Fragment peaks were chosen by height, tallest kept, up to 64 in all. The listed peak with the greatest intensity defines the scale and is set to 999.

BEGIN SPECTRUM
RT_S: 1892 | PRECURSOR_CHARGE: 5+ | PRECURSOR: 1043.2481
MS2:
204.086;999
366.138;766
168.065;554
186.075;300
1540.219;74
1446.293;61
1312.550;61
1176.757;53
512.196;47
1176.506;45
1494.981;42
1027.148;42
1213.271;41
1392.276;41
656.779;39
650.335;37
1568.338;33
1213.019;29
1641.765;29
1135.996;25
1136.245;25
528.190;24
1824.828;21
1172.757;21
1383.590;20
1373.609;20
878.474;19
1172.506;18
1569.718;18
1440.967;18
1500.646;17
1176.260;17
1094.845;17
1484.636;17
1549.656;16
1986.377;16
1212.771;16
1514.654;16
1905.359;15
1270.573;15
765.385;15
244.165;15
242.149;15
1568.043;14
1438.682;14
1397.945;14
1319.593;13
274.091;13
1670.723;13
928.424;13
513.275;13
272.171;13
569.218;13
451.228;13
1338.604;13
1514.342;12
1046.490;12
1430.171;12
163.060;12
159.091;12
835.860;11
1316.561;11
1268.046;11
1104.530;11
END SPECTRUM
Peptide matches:
1. AEIHGGSLINLTWTAPGDDYDHGTAHK, glycosylated (about 2335 Da of glycan, composition uncertain), taking the precursor as the M+1 isotope peak - 0.90
Fragment ions: {"204.086": "HexNAc oxonium", "366.138": "HexHexNAc oxonium", "168.065": "HexNAc-2H2O oxonium", "186.075": "HexNAc-H2O oxonium", "1540.219": "Y1 2+", "1312.550": "y12", "512.196": "HexHexNAcFuc oxonium", "1027.148": "Y1 3+", "656.779": "y12 2+", "650.335": "y6", "1641.765": "Y2 2+", "528.190": "Hex2HexNAc oxonium", "1383.590": "y13", "878.474": "b9", "1094.845": "Y2 3+", "1484.636": "y14", "765.385": "b8", "1438.682": "Y0 2+", "1670.723": "y15", "928.424": "y8", "513.275": "y5", "451.228": "b4", "159.091": "immonium W", "835.860": "y15 2+"}

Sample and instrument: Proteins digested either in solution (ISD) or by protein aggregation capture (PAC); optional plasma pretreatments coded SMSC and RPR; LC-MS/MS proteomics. Proteolysis was carried out with trypsin. The technique used to fragment the peptides was HCD.